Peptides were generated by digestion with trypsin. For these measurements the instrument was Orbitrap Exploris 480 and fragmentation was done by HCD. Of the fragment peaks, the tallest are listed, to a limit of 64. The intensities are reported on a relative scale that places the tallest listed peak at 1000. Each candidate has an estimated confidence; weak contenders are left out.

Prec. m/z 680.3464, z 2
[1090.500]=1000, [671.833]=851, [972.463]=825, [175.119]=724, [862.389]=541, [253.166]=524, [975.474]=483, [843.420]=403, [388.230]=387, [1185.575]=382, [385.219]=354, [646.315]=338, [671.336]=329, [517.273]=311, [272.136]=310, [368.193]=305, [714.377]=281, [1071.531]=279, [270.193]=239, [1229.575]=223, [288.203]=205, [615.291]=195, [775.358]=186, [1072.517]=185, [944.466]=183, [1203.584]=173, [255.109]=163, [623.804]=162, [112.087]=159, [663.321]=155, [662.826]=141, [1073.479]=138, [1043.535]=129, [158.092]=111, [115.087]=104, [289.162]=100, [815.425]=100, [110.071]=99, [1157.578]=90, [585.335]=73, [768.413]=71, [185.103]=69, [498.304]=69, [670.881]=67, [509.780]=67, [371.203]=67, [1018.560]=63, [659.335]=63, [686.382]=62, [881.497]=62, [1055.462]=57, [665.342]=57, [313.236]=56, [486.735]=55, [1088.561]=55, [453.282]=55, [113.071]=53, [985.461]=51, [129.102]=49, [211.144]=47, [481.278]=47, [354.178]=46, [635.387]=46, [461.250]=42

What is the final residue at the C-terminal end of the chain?
Residue: arginine (R).

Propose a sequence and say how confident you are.
1) IRDLSEEEVNR [near certain, 99%]

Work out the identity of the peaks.
- y(1), 175.119
- y(2), 289.162
- y(3), 388.230
- y(4), 517.273
- y(5), 646.315
- y(6), 775.358
- y(7), 862.389
- y(8), 975.474
- y(9), 1090.500
- y(10)^2, 623.804
- b(2), 270.193
- b(3), 385.219
- b(4), 498.304
- b(5), 585.335
- b(6), 714.377
- b(7), 843.420
- b(8), 972.463
- b(8)^2, 486.735
- b(9), 1071.531
- b(10), 1185.575
- y(1)-NH3, 158.092
- y(2)-NH3, 272.136
- y(3)-NH3, 371.203
- y(9)-NH3, 1073.479
- y(10)-NH3, 1229.575
- y(10)-NH3^2, 615.291
- b(2)-NH3, 253.166
- b(3)-NH3, 368.193
- b(4)-NH3, 481.278
- a(6), 686.382
- a(7), 815.425
- a(8), 944.466
- a(9), 1043.535
- a(10), 1157.578
- p-H2O^2, 671.336
- p-NH3^2, 671.833
- immonium R-NH3, 112.087